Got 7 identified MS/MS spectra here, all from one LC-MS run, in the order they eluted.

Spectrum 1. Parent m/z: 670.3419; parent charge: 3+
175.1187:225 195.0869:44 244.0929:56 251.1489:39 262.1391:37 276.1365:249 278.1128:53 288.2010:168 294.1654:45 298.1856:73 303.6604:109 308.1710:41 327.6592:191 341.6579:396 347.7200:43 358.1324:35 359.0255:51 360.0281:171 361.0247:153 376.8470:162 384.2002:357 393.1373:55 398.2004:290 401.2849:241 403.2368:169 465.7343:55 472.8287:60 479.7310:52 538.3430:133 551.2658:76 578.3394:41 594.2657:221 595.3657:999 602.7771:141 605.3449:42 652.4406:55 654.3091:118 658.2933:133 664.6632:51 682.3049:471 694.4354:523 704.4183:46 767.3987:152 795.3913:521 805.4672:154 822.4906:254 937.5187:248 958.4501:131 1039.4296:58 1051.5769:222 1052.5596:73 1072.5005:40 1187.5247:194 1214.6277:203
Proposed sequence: HREQMIYNDQVGHLLR
Match confidence: 99%
Also possible: -
Modified residues: none
Calculated mass: 2008.0061 Da
Mass error: -1.1 ppm
Intensity explained: 80%
Bonds covered: 13 of 15
Protein match: Glutathione synthetase (XELAEV_18043940mg, A0A974BXN4)
Organism: Xenopus laevis
Assignments: y1 at 175.1187; int(GH) at 195.0869; int(DQ) at 244.0929; int(HL) at 251.1489; b4++ at 276.1365; int(YN) at 278.1128; y2 at 288.2010; b2 at 294.1654; y5++ at 298.1856; int(GHL) at 308.1710; b5++ at 341.6579; y6++ at 347.7200; int(NDQ) at 358.1324; int(YND) at 393.1373; b6++ at 398.2004; y3 at 401.2849; y7-NH3++ at 403.2368; b7++ at 479.7310; y4 at 538.3430; b4 at 551.2658; y5-NH3 at 578.3394; b9++ at 594.2657; y5 at 595.3657; a5 at 654.3091; b10++ at 658.2933; precursor-NH3+++ at 664.6632; b5 at 682.3049; y6 at 694.4354; a6 at 767.3987; b6 at 795.3913; y7-NH3 at 805.4672; y7 at 822.4906; y8 at 937.5187; b7 at 958.4501; y9 at 1051.5769; b8 at 1072.5005; b9 at 1187.5247; y10 at 1214.6277

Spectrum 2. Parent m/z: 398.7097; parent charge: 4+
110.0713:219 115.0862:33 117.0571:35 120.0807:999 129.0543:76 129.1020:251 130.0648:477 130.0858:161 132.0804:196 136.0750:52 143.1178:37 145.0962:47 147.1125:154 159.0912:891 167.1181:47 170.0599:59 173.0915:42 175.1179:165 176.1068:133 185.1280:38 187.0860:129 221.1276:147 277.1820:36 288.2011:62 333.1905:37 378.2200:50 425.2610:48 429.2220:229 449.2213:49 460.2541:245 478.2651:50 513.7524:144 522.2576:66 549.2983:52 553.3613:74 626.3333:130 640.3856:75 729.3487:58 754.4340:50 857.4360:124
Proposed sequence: KTFTAWCNSHLRK
Match confidence: 99%
Also possible: -
Modified residues: none
Calculated mass: 1590.8089 Da
Mass error: +0.5 ppm
Intensity explained: 66%
Bonds covered: 7 of 12
Assignments: immonium H at 110.0713; immonium F at 120.0807; y1-H2O at 129.1020; y1-NH3 at 130.0858; int(TA-CO) at 145.0962; y1 at 147.1125; immonium W at 159.0912; int(TA) at 173.0915; y4++ at 277.1820; y7++ at 429.2220; b4-H2O at 460.2541; b4 at 478.2651; y8-NH3++ at 513.7524; y8++ at 522.2576; b5 at 549.2983; y4 at 553.3613; y5 at 640.3856; y6 at 754.4340; y7 at 857.4360

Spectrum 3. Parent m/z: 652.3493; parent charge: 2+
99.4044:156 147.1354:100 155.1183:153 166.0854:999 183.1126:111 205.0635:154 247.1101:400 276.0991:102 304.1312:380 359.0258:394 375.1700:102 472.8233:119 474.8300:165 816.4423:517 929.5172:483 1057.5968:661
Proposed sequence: VM[Oxidation]GAIADQELIK
Match confidence: 90%
Also possible: -
Modified residues: oxidation on M2
Calculated mass: 1302.6853 Da
Mass error: -1.0 ppm
Intensity explained: 58%
Bonds covered: 4 of 11
Assignments: b2-CH4SO at 183.1126; int(M[Oxidation]G) at 205.0635; b2 at 247.1101; int(M[Oxidation]GA) at 276.0991; b3 at 304.1312; b4 at 375.1700; y7 at 816.4423; y8 at 929.5172; y10 at 1057.5968

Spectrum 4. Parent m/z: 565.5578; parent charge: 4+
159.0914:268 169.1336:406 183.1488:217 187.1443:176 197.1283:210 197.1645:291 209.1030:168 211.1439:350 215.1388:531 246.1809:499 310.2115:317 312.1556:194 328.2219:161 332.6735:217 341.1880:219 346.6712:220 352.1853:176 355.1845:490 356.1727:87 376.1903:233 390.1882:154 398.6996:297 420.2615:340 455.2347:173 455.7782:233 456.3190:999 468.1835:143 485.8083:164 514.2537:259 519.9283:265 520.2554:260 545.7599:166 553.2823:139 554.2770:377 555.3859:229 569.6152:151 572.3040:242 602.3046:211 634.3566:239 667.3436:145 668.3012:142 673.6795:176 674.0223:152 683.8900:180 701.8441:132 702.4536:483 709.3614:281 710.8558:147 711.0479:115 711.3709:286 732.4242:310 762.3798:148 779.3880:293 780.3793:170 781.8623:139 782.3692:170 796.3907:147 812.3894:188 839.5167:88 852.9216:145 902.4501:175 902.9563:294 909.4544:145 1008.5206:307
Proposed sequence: KISNEHSPVDLEAHFVPLVK
Match confidence: 99%
Also possible: -
Modified residues: none
Calculated mass: 2258.2059 Da
Mass error: -1.7 ppm
Intensity explained: 64%
Bonds covered: 13 of 19
Assignments: int(PV-CO) at 169.1336; int(PL-CO) at 183.1488; int(PV) at 197.1283; int(AH) at 209.1030; int(PL) at 211.1439; y2 at 246.1809; int(VPL) at 310.2115; int(PVD) at 312.1556; b6-NH3++ at 346.6712; b6++ at 355.1845; int(AHF) at 356.1727; b7-NH3++ at 390.1882; b7++ at 398.6996; y7++ at 420.2615; y8++ at 455.7782; y4 at 456.3190; int(SNEH) at 468.1835; b14+++ at 519.9283; b10-NH3++ at 545.7599; b10++ at 554.2770; y5 at 555.3859; b5 at 572.3040; b11-NH3++ at 602.3046; y11++ at 634.3566; y12++ at 683.8900; b13-H2O++ at 701.8441; y6 at 702.4536; b6 at 709.3614; b13++ at 710.8558; y19+++ at 711.0479; y13++ at 732.4242; b14++ at 779.3880; b7 at 796.3907; y7 at 839.5167; b15++ at 852.9216; b16++ at 902.4501; b16++ iso1 at 902.9563

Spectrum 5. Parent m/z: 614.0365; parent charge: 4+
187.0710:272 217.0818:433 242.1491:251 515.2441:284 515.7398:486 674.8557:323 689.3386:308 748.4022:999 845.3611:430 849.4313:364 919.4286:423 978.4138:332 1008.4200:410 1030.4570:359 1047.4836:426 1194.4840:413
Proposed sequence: DAYDRDLETDVIQETSGHFNK
Match confidence: 90%
Also possible: -
Modified residues: none
Calculated mass: 2452.1143 Da
Mass error: +1.1 ppm
Intensity explained: 61%
Bonds covered: 6 of 20
Assignments: b2 at 187.0710; int(TD) at 217.0818; int(IQ) at 242.1491; y9-H2O++ at 515.2441; y9-NH3++ at 515.7398; y6 at 689.3386; y8 at 919.4286; b8 at 978.4138; y9-NH3 at 1030.4570; y9 at 1047.4836; b10 at 1194.4840

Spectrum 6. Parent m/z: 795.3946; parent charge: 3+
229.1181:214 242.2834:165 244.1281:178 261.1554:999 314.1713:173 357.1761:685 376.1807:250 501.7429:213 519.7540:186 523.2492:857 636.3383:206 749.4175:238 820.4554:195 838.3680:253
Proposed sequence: IDQLESDHQQIQEALIFDNK
Match confidence: 90%
Also possible: -
Modified residues: none
Calculated mass: 2383.1656 Da
Mass error: -1.5 ppm
Intensity explained: 83%
Bonds covered: 8 of 19
Assignments: b2 at 229.1181; y2-NH3 at 244.1281; y2 at 261.1554; int(EAL) at 314.1713; b3 at 357.1761; y3 at 376.1807; y4 at 523.2492; y5 at 636.3383; y6 at 749.4175; y7 at 820.4554

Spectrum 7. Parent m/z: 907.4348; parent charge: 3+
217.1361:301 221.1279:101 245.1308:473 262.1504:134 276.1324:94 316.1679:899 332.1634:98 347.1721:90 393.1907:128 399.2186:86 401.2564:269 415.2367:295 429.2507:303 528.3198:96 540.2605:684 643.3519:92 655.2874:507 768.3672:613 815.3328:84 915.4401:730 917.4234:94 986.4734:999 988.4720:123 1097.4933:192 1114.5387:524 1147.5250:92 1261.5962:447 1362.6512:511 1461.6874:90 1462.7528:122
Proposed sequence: IMAIVDPNNSGM[Oxidation]VTFQAFIDFMSR
Match confidence: 99%
Also possible: -
Modified residues: oxidation on M12
Calculated mass: 2719.2808 Da
Mass error: +0.6 ppm
Intensity explained: 90%
Bonds covered: 15 of 23
Assignments: a2 at 217.1361; b2 at 245.1308; y2 at 262.1504; int(FQ) at 276.1324; b3 at 316.1679; int(FQA) at 347.1721; y3 at 393.1907; a4 at 401.2564; int(MAIV) at 415.2367; b4 at 429.2507; b5 at 528.3198; y4 at 540.2605; b6 at 643.3519; y5 at 655.2874; y6 at 768.3672; y7 at 915.4401; y8 at 986.4734; y9-NH3 at 1097.4933; y9 at 1114.5387; y10 at 1261.5962; y11 at 1362.6512

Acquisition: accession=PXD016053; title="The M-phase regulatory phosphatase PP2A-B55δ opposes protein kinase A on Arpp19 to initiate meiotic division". Organism(s): Xenopus laevis. Digestion enzyme: trypsin. Instrument = Q Exactive Plus.